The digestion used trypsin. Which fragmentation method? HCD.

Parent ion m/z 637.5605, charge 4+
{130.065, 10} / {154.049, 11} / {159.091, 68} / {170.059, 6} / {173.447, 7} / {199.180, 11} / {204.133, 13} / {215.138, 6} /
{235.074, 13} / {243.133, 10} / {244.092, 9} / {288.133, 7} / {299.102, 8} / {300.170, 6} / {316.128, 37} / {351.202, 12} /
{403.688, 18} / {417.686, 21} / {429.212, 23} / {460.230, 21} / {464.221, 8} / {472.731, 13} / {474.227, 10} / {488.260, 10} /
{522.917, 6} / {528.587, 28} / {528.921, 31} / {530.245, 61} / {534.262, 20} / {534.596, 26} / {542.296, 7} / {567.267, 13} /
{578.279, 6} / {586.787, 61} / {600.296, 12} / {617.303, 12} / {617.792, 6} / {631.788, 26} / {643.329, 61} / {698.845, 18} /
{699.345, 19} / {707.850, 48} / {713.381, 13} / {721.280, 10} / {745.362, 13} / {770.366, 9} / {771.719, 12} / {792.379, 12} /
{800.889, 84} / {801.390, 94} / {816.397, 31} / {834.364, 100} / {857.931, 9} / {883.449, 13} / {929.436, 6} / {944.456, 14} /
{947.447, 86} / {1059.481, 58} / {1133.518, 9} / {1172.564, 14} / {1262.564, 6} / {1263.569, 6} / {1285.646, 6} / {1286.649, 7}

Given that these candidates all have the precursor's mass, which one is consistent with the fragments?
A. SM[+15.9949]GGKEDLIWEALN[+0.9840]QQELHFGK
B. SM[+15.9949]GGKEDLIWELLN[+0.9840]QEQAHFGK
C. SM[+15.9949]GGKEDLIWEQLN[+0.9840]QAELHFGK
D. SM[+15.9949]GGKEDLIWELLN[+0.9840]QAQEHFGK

D (SM[+15.9949]GGKEDLIWELLN[+0.9840]QAQEHFGK). The b and y ion matches total 20 for A, 26 for B, 20 for C and 28 for D.

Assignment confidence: 0.99
Marked peaks: y2 = 204.133, y3 = 351.202, y4 = 488.260, y5 = 617.303, y6 = 745.362, y7 = 816.397, y8 = 944.456, y8^2+ = 472.731, y9 = 1059.481, y9^2+ = 530.245, y10 = 1172.564, y10^2+ = 586.787, y11 = 1285.646, y11^2+ = 643.329, y12^2+ = 707.850, y13^2+ = 800.889, y13^3+ = 534.262, y20^3+ = 771.719, b2 = 235.074, b7 = 721.280, b8 = 834.364, b8^2+ = 417.686, b9 = 947.447, b9^2+ = 474.227, b10 = 1133.518, b10^2+ = 567.267, b11 = 1262.564, b11^2+ = 631.788, y8-17^2+ = 464.221, y10-17^2+ = 578.279, y12-18^2+ = 698.845, y13-17^2+ = 792.379, b8-64 = 770.366, b9-64 = 883.449, b9-18 = 929.436, internal-EL-28 = 215.138, internal-EL = 243.133, internal-N[+0.9840]Q = 244.092, internal-WE-28 = 288.133, internal-IW = 300.170, internal-WE = 316.128, internal-IWE = 429.212, internal-LIWE = 542.296, immonium W = 159.091, y13^3+ 13C = 534.596, y12-18^2+ 13C = 699.345, y13^2+ 13C = 801.390, b11 13C = 1263.569, y11 13C = 1286.649